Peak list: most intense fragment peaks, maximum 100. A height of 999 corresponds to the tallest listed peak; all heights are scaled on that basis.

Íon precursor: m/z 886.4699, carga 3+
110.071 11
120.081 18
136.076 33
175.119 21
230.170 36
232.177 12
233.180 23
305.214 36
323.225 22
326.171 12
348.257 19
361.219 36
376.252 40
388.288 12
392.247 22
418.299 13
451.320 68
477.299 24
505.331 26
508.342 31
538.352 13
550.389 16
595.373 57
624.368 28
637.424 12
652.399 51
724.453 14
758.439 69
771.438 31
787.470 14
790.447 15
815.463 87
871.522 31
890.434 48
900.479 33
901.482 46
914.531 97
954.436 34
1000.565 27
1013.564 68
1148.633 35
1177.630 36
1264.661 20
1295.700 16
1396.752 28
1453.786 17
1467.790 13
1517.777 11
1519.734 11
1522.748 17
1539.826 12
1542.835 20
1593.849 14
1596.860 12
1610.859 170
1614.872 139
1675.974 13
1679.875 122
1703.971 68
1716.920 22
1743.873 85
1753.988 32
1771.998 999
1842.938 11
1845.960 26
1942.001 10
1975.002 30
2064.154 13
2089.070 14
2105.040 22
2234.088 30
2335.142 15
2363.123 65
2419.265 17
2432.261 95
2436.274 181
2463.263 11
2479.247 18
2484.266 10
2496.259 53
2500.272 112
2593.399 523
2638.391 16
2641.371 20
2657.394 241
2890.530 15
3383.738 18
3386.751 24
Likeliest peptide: (tmtpro)-SIFYVPEMK(tmtpro)PSM(ox)FDVSR (0.90)
Chemical formula: C109[13C]14H191N23[15N]4O33S2
Monoisotopic mass: 2656.3890 Da
Matched intensity: 23%
Cleavages seen: 9 of 16
From protein: Heat shock protein 75 kDa, mitochondrial (Trap1, Q5XHZ0)
Residues: 343-359
Residues the ladder does not order: P6-E7, M8-K9, P10-D14, V15-S16
Fragment assignments: 120.081 [immonium F], 136.076 [immonium Y], 175.119 [y1], 305.214 [cleaved tag], 361.219 [y3], 392.247 [b1], 505.331 [b2], 652.399 [b3], 787.470 [a4], 815.463 [b4], 890.434 [y8-CH4SO], 914.531 [b5], 954.436 [y8], 1453.786 [y10-CH4SO], 1517.777 [y10], 1675.974 [a9], 1679.875 [y12-CH4SO], 1703.971 [b9], 1743.873 [y12], 1842.938 [y13], 1942.001 [y14-CH4SO], 2089.070 [y15-CH4SO], 2657.394 [parent]

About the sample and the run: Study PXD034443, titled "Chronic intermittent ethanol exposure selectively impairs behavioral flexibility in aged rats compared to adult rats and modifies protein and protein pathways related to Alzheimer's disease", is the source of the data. Taxon: Rattus norvegicus. Recorded for this sample: material: hippocampus; time: aged (70 weeks old at start); tmt mix: ethanol gavage and water gavage rats; fraction: 16. Enzyme: trypsin. These spectra were measured on Q Exactive HF.